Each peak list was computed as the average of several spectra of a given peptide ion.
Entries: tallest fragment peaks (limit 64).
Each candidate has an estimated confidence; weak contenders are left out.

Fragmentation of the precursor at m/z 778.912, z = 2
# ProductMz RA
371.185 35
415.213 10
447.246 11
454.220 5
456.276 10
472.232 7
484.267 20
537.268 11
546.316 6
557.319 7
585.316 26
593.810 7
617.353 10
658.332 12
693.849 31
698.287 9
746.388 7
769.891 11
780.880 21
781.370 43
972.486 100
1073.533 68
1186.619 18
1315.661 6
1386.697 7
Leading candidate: AVAEITPEEAVGDKK
ID confidence: secure, 99%
Molecular formula: C67H113N17O25; Stretches of unproven order: A1-V2, P7-E8, G12-K15
Identified fragments:
b4: 371.185
int(AEIT): 415.213
y4: 447.246
a5: 456.276
b5: 484.267
y10++: 537.268
y5: 546.316
a6: 557.319
b6: 585.316
y11++: 593.810
y6: 617.353
y12++: 658.332
y13++: 693.849
y7: 746.388
parent-H2O++: 769.891
y9: 972.486
y10: 1073.533
y11: 1186.619
y12: 1315.661
y13: 1386.697

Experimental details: Species sampled: Zea mays. Fragmented by CID.